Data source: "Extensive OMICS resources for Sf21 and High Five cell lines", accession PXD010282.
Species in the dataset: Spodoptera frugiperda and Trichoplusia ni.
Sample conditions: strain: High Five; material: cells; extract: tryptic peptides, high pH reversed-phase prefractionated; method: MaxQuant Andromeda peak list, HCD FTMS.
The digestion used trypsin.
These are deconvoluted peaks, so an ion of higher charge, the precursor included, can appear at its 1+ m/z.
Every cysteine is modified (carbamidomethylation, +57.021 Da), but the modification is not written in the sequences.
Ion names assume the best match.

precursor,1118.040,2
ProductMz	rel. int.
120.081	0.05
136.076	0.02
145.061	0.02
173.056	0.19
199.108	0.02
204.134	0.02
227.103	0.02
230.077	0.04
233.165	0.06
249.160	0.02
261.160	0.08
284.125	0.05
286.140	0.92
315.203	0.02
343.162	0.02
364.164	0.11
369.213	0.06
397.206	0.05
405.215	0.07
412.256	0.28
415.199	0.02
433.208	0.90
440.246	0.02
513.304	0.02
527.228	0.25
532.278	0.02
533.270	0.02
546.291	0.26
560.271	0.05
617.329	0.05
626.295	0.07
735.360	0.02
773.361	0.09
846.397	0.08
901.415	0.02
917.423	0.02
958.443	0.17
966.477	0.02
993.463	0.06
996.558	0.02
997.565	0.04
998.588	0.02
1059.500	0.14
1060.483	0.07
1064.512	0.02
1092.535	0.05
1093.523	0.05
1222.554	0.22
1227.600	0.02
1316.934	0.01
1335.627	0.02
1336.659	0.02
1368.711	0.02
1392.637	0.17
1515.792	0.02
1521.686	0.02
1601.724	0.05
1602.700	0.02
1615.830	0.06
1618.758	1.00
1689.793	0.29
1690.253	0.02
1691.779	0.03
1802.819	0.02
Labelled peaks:
immonium F 120.08
immonium Y 136.08
a1 145.06
b1 173.06
int PE-CO 199.11
y2 204.13
int PE 227.10
int LF-CO 233.17
int LF 261.16
int PEG 284.13
b2 286.14
y3 364.16
int PEGL 397.21
a3 405.22
b3-H2O 415.20
b3 433.21
y4 527.23
b4 546.29
int PEGLY 560.27
b5 617.33
y5 626.30
y6 773.36
y7 901.42
y8 958.44
y17-H2O^2+ 966.48
y9 1059.50
y10 1222.55
y11 1335.63
y13 1521.69
y14-NH3 1601.72
y14 1618.76
y15 1689.79
Putative peptide: [+43.0058]-ELFIAPEGLYTGQFVYCGK
ID confidence: 0.90
Mods: carbamylation on the N-terminus
Formula: C104H151N23O30S
Bonds covered: 16 of 18
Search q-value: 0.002
Source protein: Large ribosomal subunit protein uL2 (RpL8, Q95V39)
Species: Spodoptera frugiperda
Observed mass: 2234.065 Da
Order not fixed by the main ion series: E7-G8, G18-K19